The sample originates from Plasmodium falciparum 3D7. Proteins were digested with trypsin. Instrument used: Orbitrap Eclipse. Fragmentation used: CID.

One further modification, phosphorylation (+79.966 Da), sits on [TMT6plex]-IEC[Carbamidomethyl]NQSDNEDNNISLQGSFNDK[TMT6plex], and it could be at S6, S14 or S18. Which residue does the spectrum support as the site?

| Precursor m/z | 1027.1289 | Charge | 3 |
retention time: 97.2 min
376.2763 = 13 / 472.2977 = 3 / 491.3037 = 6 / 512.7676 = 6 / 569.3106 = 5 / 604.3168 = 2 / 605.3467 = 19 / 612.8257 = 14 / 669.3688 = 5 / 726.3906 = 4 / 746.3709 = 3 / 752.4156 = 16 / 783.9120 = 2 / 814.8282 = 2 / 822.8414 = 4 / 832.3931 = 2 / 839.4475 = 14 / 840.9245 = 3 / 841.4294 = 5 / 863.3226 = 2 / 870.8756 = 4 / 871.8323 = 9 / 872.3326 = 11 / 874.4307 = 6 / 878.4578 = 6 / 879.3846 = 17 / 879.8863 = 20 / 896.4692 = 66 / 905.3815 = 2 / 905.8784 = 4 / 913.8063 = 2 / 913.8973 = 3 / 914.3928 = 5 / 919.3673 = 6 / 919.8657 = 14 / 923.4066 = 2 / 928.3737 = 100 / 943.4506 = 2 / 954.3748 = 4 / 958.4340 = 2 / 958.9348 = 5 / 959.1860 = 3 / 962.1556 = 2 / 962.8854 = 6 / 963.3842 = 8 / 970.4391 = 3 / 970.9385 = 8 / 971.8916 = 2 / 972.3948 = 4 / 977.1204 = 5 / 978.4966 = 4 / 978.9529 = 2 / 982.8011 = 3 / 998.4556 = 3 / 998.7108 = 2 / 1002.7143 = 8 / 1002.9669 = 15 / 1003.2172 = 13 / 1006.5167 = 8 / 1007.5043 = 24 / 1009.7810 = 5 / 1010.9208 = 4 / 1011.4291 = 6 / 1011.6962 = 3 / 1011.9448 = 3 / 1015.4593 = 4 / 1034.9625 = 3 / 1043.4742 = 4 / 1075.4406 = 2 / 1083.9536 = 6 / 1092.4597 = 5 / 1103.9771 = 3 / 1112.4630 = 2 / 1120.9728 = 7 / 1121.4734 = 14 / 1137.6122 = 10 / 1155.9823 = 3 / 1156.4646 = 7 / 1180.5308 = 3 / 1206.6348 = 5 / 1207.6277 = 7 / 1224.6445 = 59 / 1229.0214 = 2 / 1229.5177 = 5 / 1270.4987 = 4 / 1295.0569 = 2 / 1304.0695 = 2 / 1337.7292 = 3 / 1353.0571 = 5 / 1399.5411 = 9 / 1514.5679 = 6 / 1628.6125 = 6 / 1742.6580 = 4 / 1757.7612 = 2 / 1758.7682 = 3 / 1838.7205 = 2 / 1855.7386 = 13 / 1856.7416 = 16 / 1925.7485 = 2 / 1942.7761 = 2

The position is S6, as in [TMT6plex]-IEC[Carbamidomethyl]NQS[Phospho]DNEDNNISLQGSFNDK[TMT6plex]. Take y9++ at 612.8257, y9 at 1224.6445 and b13 at 1855.7386: this evidence fits S6 and not S14. A modification at S6 accounts for y9++ at 612.8257, y6 at 896.4692 and y9 at 1224.6445, whereas one at S18 does not.

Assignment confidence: 99%
Explained peaks:
- 376.2763: y1
- 472.2977: b2
- 491.3037: y2
- 512.7676: y7++
- 569.3106: y8++
- 604.3168: y9-NH3++
- 605.3467: y3
- 612.8257: y9++
- 669.3688: y10++
- 726.3906: y11++
- 746.3709: b4
- 752.4156: y4
- 839.4475: y5
- 840.9245: y13++
- 841.4294: y13++ isotope
- 874.4307: b5
- 878.4578: y6-H2O
- 896.4692: y6
- 943.4506: b6-H3PO4
- 1006.5167: y7-H2O
- 1007.5043: y7-NH3
- 1137.6122: y8
- 1156.4646: b7
- 1206.6348: y9-H2O
- 1207.6277: y9-NH3
- 1224.6445: y9
- 1270.4987: b8
- 1337.7292: y10
- 1399.5411: b9
- 1514.5679: b10
- 1628.6125: b11
- 1742.6580: b12
- 1757.7612: b13-H3PO4
- 1758.7682: b13-H3PO4 isotope
- 1838.7205: b13-NH3
- 1855.7386: b13
- 1856.7416: b13 isotope
- 1925.7485: b14-NH3
- 1942.7761: b14